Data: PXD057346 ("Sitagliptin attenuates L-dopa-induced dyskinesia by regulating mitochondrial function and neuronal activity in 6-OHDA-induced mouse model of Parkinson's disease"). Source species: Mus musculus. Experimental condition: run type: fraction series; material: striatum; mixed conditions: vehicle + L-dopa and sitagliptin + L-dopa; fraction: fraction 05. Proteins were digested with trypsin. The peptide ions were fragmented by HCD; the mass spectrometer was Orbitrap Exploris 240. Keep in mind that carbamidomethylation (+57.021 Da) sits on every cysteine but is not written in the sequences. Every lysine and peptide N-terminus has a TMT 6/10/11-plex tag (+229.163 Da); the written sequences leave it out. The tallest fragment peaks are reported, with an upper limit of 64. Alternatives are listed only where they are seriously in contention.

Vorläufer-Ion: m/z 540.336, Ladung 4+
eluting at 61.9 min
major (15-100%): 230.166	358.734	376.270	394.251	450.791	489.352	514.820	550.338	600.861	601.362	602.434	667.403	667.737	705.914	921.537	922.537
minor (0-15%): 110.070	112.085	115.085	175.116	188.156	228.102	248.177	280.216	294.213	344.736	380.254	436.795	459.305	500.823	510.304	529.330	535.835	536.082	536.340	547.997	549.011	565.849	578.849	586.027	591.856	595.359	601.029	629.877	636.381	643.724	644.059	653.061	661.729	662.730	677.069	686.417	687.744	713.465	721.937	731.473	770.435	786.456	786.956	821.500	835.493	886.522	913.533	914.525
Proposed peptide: KEAIQATARELLK, confident
Elemental formula: C88[13C]12H175N22[15N]3O26
Calculated mass: 2157.3454 Da
Intensity explained: 45%
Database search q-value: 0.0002
Measured neutral mass: 2157.315 Da
Stretches of unproven order: none
Annotation: 112.09 [R-NH3 immonium], 230.17 [intact tag], 294.21 [b1++], 358.73 [b2++], 376.27 [y1], 394.25 [b3++], 450.79 [b4++], 489.35 [y2], 514.82 [b5++], 535.84 [parent-H2O++++], 536.08 [parent-NH3++++], 550.34 [b6++], 565.85 [y8++], 591.86 [b7-H2O++], 600.86 [b7++], 602.43 [y3], 629.88 [y9++], 636.38 [b8++], 686.42 [y10++], 705.91 [b9-NH3++], 713.47 [y4-H2O], 721.94 [y11++], 731.47 [y4], 770.44 [b10-NH3++], 786.46 [y12++], 786.96 [y12++ isotope], 835.49 [b11++]